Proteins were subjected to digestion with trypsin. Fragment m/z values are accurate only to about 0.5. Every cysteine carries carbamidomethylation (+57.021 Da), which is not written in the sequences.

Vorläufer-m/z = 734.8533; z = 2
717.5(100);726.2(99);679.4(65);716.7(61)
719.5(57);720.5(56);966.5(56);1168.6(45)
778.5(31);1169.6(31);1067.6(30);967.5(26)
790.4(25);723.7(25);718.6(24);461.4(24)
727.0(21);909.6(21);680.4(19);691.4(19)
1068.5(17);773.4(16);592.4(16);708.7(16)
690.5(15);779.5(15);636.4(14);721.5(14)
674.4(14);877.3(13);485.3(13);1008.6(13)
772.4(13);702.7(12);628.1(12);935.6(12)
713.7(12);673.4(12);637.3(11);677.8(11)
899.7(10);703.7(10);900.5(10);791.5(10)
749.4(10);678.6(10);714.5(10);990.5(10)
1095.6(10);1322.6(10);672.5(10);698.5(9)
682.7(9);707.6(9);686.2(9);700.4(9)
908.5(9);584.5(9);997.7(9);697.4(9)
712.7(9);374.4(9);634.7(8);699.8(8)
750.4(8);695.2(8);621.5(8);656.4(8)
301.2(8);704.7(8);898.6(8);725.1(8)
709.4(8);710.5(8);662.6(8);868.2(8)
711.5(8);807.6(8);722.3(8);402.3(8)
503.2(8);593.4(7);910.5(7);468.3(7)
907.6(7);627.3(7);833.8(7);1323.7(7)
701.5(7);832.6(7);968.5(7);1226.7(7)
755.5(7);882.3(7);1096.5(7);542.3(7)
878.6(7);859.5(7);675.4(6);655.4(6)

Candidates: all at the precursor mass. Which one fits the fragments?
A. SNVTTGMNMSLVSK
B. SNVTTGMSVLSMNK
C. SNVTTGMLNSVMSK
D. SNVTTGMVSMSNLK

D

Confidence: good, 90%
Fragment annotation:
301.2	b3
374.4	y3
402.3	b4
461.4	y4
485.3	b5-H2O
503.2	b5
542.3	b6-H2O
592.4	y5
593.4	y5 13C
673.4	b7-H2O
674.4	b7-NH3
675.4	b7-NH3 13C
679.4	y6
680.4	y6 13C
691.4	b7
726.2	prec-H2O++
772.4	b8-H2O
773.4	b8-NH3
778.5	y7
779.5	y7 13C
790.4	b8
791.5	b8 13C
859.5	b9-H2O
909.6	y8
910.5	y8 13C
966.5	y9
967.5	y9 13C
990.5	b10-H2O
1008.6	b10
1067.6	y10
1068.5	y10 13C
1095.6	b11
1096.5	b11 13C
1168.6	y11
1169.6	y11 13C
1322.6	b13
1323.7	b13 13C